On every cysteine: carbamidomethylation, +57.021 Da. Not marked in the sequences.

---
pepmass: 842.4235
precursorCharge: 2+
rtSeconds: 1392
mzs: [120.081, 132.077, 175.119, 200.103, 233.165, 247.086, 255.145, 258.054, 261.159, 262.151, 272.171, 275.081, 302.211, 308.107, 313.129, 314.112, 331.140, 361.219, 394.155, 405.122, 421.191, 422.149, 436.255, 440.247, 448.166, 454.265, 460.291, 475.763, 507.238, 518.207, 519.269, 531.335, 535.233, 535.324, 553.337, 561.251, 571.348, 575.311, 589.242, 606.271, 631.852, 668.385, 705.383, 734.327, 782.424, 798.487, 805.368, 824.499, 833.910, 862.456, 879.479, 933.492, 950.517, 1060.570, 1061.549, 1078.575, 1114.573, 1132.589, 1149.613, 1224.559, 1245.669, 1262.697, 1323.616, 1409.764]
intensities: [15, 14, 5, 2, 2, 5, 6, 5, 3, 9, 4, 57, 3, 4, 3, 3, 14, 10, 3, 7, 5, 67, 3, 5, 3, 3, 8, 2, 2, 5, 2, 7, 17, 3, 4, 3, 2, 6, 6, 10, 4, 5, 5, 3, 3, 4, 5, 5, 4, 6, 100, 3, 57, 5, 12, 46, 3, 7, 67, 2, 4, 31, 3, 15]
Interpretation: NCFLAQAPNHAVVSR (99%)
Mods: only the fixed ones
Elemental formula: C72H114N24O21S
Calculated monoisotopic mass: 1682.8311 Da
Precursor mass error: +0.8 ppm
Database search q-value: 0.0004
Observed mass: 1682.832 Da
Stretches of unproven order: N1-C2, H10-A11
Peak annotations:
y1+	175.12
y2+	262.15
y3+	361.22
y4+	460.29
y6+	668.39
y7+	782.42
y8+	879.48
y8++	440.25
y9+	950.52
y9++	475.76
y10+	1078.58
y11+	1149.61
y11++	575.31
y12+	1262.70
y12++	631.85
y13+	1409.76
y13++	705.38
b2+	275.08
b3+	422.15
b4+	535.23
b5+	606.27
b6+	734.33
b7+	805.37
b11+	1224.56
b12+	1323.62
y8-NH3+	862.46
y9-NH3+	933.49
y10-H2O+	1060.57
y10-NH3+	1061.55
y11-NH3+	1132.59
y12-NH3+	1245.67
b2-NH3+	258.05
b3-NH3+	405.12
b4-NH3+	518.21
b5-NH3+	589.24
a2+	247.09
a3+	394.16
a4+	507.24
parent-NH3++	833.91
internal AQ	200.10
internal FL-CO	233.17
internal FL	261.16
internal CF	308.11
internal CFL	421.19
internal PNHAV	519.27
imm(F)	120.08

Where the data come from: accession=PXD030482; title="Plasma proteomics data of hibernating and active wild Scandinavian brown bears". This one is from Ursus arctos arctos. Sample details: material: blood plasma (EDTA); extract: 50K MWCO filter permeate. Enzyme: trypsin. Which instrument and fragmentation? Q Exactive HF and HCD.